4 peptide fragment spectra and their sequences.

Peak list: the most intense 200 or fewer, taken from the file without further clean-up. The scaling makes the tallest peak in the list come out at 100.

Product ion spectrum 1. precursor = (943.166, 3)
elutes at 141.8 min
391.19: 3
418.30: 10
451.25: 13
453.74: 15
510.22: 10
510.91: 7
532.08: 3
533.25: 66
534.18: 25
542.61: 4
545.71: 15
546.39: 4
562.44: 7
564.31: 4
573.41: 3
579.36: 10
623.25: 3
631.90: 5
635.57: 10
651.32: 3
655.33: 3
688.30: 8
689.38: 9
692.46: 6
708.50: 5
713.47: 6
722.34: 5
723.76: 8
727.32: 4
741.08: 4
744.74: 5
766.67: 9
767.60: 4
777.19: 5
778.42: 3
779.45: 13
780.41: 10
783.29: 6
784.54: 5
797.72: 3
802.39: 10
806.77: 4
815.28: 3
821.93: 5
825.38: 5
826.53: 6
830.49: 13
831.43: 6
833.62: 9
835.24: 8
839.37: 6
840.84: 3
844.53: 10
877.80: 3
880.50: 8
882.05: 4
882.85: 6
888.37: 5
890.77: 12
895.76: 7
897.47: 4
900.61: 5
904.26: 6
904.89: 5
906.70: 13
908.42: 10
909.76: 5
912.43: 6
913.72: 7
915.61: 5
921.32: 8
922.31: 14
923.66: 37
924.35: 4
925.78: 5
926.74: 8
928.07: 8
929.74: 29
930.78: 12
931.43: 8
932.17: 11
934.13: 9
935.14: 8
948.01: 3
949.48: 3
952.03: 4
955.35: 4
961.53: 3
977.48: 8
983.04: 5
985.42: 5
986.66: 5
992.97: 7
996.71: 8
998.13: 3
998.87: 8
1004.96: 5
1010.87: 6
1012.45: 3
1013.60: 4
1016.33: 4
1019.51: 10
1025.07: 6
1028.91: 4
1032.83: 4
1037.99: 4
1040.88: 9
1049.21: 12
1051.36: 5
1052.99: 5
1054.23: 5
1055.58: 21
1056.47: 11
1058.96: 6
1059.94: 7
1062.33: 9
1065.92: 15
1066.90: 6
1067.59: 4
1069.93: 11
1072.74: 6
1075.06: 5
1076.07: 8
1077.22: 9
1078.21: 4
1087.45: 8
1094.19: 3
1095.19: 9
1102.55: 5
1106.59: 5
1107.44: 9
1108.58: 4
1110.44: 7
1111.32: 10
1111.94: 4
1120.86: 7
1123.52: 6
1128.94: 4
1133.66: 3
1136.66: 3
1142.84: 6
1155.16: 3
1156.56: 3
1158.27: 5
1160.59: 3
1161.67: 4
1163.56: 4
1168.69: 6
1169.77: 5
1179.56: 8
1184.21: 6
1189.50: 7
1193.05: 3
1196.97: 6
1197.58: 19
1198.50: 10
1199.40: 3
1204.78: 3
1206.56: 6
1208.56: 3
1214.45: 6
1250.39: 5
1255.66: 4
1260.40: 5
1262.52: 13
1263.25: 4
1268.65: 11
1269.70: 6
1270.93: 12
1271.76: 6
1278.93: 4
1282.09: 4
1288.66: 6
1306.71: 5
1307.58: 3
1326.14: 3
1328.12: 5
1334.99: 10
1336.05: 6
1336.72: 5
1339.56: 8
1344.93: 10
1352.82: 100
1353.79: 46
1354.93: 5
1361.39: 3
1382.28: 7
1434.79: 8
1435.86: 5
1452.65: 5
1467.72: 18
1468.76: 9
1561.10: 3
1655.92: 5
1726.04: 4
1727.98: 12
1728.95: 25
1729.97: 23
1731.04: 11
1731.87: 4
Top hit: (tmtpro)-ATMNLALAGDILAAGQDAHC(cam)QLLR
How sure: 90%
Modified residues: a TMTpro tag on the N-terminus and carbamidomethylation on C20
Molecular formula: C114[13C]7H204N34[15N]2O37S2
Matched intensity: 9%
Protein's organism: Homo sapiens
Residues the ladder does not order: A1-N4, L5-A6, A8-I11, C20-L22, L23-R24
Annotated peaks: {"689.38": "y5", "722.34": "b4", "826.53": "y6", "844.53": "b15²⁺", "897.47": "y7", "906.70": "b6", "908.42": "b16²⁺", "1012.45": "y8", "1019.51": "b7", "1069.93": "b19²⁺", "1197.58": "y10", "1198.50": "y10 13C", "1268.65": "y11", "1269.70": "y11 13C", "1270.93": "b22²⁺", "1339.56": "y12", "1452.65": "y13"}

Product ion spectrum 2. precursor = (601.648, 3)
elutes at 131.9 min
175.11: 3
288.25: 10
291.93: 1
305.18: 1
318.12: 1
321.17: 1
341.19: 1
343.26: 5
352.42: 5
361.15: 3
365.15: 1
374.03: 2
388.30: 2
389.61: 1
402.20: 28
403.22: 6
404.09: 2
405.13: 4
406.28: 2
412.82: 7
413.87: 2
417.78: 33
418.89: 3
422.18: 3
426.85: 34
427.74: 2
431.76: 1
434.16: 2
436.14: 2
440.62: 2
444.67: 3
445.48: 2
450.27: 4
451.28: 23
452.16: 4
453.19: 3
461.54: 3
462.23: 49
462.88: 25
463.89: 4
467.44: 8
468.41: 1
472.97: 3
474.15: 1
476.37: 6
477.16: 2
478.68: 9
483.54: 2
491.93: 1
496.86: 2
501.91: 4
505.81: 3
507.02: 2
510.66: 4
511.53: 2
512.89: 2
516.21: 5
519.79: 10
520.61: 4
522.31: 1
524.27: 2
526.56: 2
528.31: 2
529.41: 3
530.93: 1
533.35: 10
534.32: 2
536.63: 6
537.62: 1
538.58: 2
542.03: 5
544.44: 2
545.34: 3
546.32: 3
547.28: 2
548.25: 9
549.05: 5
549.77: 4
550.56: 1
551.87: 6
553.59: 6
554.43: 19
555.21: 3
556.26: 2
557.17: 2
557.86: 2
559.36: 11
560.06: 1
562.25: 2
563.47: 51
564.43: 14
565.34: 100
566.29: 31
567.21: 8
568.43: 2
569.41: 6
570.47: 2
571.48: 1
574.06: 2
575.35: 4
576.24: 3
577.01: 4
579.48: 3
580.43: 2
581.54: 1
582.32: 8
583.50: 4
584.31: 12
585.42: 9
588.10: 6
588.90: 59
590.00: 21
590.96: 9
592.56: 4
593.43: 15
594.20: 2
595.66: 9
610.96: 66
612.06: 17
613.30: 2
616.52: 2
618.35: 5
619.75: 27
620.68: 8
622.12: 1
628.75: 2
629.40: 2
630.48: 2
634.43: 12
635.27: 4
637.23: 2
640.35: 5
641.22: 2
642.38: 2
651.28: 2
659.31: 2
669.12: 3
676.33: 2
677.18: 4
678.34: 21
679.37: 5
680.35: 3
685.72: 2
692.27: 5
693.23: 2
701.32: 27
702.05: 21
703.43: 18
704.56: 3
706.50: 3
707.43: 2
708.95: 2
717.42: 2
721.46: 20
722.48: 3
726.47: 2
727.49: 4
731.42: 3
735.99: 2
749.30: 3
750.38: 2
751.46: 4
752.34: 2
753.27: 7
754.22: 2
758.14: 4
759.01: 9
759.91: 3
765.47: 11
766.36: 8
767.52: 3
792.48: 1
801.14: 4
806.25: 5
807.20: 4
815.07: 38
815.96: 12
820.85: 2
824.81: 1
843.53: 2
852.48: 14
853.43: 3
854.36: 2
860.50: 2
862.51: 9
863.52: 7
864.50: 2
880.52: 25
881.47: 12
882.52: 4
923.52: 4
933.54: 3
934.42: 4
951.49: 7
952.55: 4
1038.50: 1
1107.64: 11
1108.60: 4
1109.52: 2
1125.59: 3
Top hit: (tmtpro)-EVTSMADSLYNIR
How sure: 99%
Modified residues: a TMTpro tag on the N-terminus
Molecular formula: C71[13C]7H128N18[15N]2O26S
Matched intensity: 48%
Protein's organism: Homo sapiens
Residues the ladder does not order: E1-V2
Annotated peaks: {"175.11": "y1", "288.25": "y2", "402.20": "y3", "403.22": "y3 13C", "426.85": "b5²⁺", "462.23": "b6²⁺", "519.79": "b7²⁺", "533.35": "b2", "534.32": "b2 13C", "554.43": "b8-H2O²⁺", "563.47": "b8²⁺", "565.34": "y4", "566.29": "y4 13C", "595.66": "precursor-H2O³⁺", "610.96": "b9-H2O²⁺", "619.75": "b9²⁺", "634.43": "b3", "635.27": "b3 13C", "678.34": "y5", "679.37": "y5 13C", "701.32": "b10²⁺", "703.43": "b4-H2O", "704.56": "b4-H2O 13C", "721.46": "b4", "722.48": "b4 13C", "765.47": "y6", "815.07": "b12²⁺", "852.48": "b5", "853.43": "b5 13C", "862.51": "y7-H2O", "880.52": "y7", "881.47": "y7 13C", "923.52": "b6", "951.49": "y8", "952.55": "y8 13C", "1125.59": "b8"}

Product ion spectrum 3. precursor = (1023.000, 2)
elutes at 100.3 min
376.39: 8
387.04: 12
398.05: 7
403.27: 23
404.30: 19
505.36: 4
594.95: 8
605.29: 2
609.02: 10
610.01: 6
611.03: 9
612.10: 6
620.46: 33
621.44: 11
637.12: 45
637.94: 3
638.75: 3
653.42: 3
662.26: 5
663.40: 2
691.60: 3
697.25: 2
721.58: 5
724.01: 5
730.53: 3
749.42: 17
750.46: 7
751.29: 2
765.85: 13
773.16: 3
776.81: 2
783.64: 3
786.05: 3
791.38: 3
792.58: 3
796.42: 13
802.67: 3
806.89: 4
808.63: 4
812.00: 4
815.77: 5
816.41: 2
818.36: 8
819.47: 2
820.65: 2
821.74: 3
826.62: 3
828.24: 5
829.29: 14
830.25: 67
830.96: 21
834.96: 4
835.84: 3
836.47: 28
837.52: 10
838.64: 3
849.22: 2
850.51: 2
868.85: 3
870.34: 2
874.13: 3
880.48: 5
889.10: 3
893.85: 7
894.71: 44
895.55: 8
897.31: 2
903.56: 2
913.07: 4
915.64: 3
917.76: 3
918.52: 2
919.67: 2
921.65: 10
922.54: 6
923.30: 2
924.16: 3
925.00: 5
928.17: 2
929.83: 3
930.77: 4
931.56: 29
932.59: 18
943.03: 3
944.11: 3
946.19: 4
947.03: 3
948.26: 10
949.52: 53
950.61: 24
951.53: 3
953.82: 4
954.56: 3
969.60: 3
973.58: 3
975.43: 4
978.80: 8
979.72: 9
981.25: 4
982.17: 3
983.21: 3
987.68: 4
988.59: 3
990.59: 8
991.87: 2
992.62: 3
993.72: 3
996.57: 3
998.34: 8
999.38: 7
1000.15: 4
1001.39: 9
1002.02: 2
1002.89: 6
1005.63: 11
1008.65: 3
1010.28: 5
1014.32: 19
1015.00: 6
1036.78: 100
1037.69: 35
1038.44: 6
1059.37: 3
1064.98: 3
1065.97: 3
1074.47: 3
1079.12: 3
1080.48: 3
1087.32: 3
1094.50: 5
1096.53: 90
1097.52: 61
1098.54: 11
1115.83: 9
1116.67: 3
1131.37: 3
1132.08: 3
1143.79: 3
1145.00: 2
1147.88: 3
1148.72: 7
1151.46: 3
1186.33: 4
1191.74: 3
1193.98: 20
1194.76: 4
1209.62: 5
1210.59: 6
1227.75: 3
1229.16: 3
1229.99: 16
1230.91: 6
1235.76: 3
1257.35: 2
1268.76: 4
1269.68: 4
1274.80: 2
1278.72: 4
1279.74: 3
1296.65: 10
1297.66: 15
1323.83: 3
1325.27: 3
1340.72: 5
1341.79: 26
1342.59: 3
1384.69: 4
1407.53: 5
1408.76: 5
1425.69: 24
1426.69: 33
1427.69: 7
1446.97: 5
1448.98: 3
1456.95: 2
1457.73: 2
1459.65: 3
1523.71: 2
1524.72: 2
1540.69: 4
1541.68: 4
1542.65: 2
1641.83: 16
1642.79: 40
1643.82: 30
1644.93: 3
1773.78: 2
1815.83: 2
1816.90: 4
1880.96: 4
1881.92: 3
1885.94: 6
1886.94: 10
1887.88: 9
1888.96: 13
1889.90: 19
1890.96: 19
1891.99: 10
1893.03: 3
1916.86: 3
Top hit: (tmtpro)-VTDESIPSYSGSDMPR
How sure: 99%
Modified residues: a TMTpro tag on the N-terminus
Molecular formula: C80[13C]7H138N20[15N]2O32S
Matched intensity: 35%
Protein's organism: Homo sapiens
Residues the ladder does not order: P7-S10, S12-D13, P15-R16
Annotated peaks: {"376.39": "a1", "403.27": "y3", "404.30": "b1", "505.36": "b2", "605.29": "y5", "620.46": "b3", "621.44": "b3 13C", "662.26": "y6", "663.40": "y6 13C", "749.42": "y7 or b4", "818.36": "b5-H2O", "819.47": "b5-H2O 13C", "836.47": "b5", "837.52": "b5 13C", "921.65": "a6", "931.56": "b6-H2O", "932.59": "b6-H2O 13C", "949.52": "b6", "950.61": "b6 13C", "1014.32": "precursor-H2O²⁺", "1096.53": "y10", "1097.52": "y10 13C", "1209.62": "y11", "1296.65": "y12", "1425.69": "y13", "1523.71": "y14-NH3", "1524.72": "y14-NH3 13C", "1540.69": "y14", "1541.68": "y14 13C", "1641.83": "y15", "1642.79": "b13", "1643.82": "b13 13C", "1773.78": "b14"}

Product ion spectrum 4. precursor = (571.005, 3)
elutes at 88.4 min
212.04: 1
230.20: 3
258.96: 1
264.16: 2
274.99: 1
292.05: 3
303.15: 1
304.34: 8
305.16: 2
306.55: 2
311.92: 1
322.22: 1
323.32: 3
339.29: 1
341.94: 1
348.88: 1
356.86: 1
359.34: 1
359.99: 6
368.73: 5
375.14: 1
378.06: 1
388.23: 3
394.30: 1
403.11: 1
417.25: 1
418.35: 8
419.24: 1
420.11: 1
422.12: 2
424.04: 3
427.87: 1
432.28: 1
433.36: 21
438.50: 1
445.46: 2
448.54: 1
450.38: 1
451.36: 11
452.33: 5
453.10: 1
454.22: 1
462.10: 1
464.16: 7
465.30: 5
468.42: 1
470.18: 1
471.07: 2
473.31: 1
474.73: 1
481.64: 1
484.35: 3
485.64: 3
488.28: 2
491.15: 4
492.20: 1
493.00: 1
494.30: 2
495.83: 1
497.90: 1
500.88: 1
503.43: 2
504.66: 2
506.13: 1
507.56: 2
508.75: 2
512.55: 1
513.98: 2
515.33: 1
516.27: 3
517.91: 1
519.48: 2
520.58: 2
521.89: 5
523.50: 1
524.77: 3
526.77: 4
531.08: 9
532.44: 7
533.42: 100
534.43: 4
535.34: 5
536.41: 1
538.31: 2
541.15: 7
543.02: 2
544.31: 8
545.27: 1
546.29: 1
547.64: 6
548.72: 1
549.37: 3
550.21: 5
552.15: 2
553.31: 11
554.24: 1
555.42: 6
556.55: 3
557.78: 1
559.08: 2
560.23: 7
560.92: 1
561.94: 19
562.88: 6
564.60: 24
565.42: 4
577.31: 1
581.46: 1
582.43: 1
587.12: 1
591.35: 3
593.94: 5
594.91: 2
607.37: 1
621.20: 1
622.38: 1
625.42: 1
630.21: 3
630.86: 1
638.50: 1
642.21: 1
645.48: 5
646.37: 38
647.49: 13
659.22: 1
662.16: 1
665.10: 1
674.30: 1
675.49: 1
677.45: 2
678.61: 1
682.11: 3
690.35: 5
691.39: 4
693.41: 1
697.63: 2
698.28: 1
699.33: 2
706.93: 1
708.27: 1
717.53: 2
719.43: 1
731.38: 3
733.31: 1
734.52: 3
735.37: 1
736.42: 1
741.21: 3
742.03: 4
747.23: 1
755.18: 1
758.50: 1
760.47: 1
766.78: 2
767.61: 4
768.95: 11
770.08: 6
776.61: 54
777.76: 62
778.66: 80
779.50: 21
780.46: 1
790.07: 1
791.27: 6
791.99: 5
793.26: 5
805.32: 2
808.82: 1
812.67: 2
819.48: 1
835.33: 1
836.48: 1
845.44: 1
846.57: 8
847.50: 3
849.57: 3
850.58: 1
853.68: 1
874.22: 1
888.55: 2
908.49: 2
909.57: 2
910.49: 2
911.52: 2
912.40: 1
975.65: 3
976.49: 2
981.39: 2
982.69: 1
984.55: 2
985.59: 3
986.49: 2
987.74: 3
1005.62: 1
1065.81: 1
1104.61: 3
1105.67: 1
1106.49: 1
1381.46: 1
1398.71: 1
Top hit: (tmtpro)-LIDAEEEK(tmtpro)R
How sure: 99%
Modified residues: a TMTpro tag on the N-terminus and a TMTpro tag on K8
Molecular formula: C62[13C]14H129N15[15N]4O24
Matched intensity: 24%
Protein's organism: Homo sapiens
Residues the ladder does not order: I2-D3
Annotated peaks: {"304.34": "y2²⁺", "418.35": "b1", "419.24": "b1 13C", "433.36": "y4²⁺", "503.43": "a2", "533.42": "y6²⁺", "646.37": "b3", "717.53": "b4", "768.95": "b8²⁺", "846.57": "b5", "847.50": "b5 13C", "975.65": "b6", "976.49": "b6 13C", "1104.61": "b7", "1105.67": "b7 13C"}

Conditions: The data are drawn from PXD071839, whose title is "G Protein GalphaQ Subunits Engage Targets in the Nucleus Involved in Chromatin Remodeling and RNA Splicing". In terms of species, the sample is from Homo sapiens. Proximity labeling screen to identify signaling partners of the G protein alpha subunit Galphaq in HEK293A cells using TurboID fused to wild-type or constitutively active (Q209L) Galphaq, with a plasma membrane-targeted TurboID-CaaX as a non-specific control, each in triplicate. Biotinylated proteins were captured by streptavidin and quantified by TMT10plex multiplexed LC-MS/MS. Experimental condition: strain: HEK293A; material: cells; extract: streptavidin pulldown of biotinylated proteins; multiplexed conditions: Galphaq(Q209L)-TurboID, Galphaq(wild type)-TurboID, TurboID-CaaX control. The proteins had been digested by trypsin. These are CID spectra acquired on Orbitrap Fusion. Fragment tolerance: 0.5 m/z.